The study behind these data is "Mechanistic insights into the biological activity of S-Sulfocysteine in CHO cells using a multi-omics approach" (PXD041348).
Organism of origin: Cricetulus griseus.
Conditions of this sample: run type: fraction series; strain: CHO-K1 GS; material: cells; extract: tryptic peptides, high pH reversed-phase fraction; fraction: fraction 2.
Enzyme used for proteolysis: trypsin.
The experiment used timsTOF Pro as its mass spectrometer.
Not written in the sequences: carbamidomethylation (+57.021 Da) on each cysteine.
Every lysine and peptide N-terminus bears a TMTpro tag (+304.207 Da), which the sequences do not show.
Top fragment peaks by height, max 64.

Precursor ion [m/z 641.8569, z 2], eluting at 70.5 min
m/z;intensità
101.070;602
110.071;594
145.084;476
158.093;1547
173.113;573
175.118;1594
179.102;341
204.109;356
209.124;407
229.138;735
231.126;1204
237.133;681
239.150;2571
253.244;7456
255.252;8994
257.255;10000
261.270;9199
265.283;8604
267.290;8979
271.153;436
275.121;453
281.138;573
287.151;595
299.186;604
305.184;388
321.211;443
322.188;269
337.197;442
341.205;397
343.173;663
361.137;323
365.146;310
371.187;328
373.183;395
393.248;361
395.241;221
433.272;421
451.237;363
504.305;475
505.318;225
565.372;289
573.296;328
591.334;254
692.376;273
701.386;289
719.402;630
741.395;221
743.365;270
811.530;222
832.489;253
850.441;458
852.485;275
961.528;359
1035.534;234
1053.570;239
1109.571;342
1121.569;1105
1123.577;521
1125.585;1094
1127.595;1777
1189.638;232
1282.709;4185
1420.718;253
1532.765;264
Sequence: QASQLEFR
Conf.: fairly high
Modifications: only the fixed ones; Elemental formula: C50[13C]7H92N14[15N]2O17; Error: -0.7 ppm; Matched intensity: 14%; Protein's organism: Cricetulus griseus; Measured neutral mass: 1281.699 Da; Residues whose order the peaks leave open: none
Peaks accounted for: 175.118 -> y1, 322.188 -> y2, 451.237 -> y3, 692.376 -> y5, 850.441 -> y7, 433.272 -> b1, 504.305 -> b2, 591.334 -> b3, 719.402 -> b4, 832.489 -> b5, 961.528 -> b6, 158.093 -> y1-NH3, 701.386 -> b4-H2O, 1282.709 -> prec, 101.070 -> imm(Q)